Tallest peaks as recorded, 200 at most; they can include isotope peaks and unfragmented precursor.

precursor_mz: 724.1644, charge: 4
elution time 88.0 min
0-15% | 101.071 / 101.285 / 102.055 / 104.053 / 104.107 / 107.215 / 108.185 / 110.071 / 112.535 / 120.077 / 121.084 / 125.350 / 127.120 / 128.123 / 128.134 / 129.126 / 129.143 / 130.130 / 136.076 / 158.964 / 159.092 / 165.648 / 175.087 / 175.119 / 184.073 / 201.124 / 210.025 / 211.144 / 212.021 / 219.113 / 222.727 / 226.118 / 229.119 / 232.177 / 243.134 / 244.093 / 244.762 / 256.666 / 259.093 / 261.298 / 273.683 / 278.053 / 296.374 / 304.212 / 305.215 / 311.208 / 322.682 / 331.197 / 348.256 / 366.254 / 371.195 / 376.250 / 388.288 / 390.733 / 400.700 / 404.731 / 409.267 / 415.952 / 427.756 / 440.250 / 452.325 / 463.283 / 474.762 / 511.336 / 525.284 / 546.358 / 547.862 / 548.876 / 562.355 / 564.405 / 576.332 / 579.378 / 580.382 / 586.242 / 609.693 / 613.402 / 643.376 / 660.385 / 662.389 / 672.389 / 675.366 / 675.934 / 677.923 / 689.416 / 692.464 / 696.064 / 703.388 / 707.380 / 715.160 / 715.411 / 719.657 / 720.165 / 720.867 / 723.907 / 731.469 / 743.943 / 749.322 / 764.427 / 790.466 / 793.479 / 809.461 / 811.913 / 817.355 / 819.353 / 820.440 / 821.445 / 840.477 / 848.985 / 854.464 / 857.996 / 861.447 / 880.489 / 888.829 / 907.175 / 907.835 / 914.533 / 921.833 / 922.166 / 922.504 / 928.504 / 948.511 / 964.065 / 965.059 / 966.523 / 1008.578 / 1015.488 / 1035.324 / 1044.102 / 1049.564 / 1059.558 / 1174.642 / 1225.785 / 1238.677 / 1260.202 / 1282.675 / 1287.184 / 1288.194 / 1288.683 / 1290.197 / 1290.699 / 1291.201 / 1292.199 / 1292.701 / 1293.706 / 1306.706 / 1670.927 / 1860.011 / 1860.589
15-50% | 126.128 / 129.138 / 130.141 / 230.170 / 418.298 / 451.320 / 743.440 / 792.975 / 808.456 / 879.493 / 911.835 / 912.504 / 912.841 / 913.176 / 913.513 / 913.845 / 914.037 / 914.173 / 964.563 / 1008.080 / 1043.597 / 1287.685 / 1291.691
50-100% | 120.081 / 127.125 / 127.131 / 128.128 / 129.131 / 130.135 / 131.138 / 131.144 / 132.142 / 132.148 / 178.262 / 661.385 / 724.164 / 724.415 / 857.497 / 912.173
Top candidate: [TMTpro]-LQDFASTIEVMEEGK[TMTpro]K[TMTpro]R
Confidence: 99%
Mods: a TMTpro tag on the N-terminus, a TMTpro tag on K15 and a TMTpro tag on K16
Formula: C109[13C]21H216N26[15N]6O38S
Calculated mass: 2892.6201 Da
Protein's organism: Mus musculus
Neutral mass: 2892.628 Da
Residues whose order the peaks leave open: G14-K15
Matched peaks: 101.071 Q immonium, 102.055 E immonium, 104.053 M immonium, 120.081 F immonium, 121.084 F immonium isotope, 126.128 reporter ion, 127.120 reporter ion, 127.125 reporter ion, 127.131 reporter ion, 128.123 reporter ion, 128.128 reporter ion, 128.134 reporter ion, 129.126 reporter ion, 129.131 reporter ion, 129.138 reporter ion, 129.143 reporter ion, 130.130 reporter ion, 130.135 reporter ion, 130.141 reporter ion, 131.138 reporter ion, 131.144 reporter ion, 132.142 reporter ion, 132.148 reporter ion, 175.119 y1, 201.124 int. EV-CO, 219.113 int. FA, 229.119 int. EV, 243.134 int. IE, 244.093 int. QD, 259.093 int. EE, 304.212 y2(2+), 305.215 intact tag, 366.254 y4(3+), 409.267 y5(3+), 418.298 b1, 546.358 b2, 548.876 y4(2+), 609.693 y10(3+), 613.402 y5(2+), 643.376 y11(3+), 661.385 b3, 662.389 b3 isotope, 672.389 y12(3+), 677.923 y6(2+), 696.064 y13(3+), 719.657 precursor-H2O(4+), 724.164 precursor(4+), 724.415 precursor(4+) isotope, 743.440 y7(2+), 743.943 y7(2+) isotope, 792.975 y8(2+), 793.479 y8(2+) isotope, 808.456 b4, 809.461 b4 isotope, 848.985 y9-NH3(2+), 857.497 y9(2+), 857.996 y9(2+) isotope, 879.493 b5, 880.489 b5 isotope, 907.175 b16(3+), 914.037 y10(2+), 914.533 y10(2+) isotope, 948.511 b6-H2O, 964.563 y11(2+), 965.059 y11(2+) isotope, 966.523 b6, 1008.080 y12(2+), 1008.578 y12(2+) isotope, 1043.597 y13(2+), 1044.102 y13(2+) isotope, 1049.564 b7-H2O, 1174.642 y15(2+), 1225.785 y5, 1238.677 y16(2+)

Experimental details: Organism: Mus musculus. Recorded for this sample: material: heart. Enzyme used for proteolysis: trypsin. Acquisition: HCD on Orbitrap Fusion Lumos.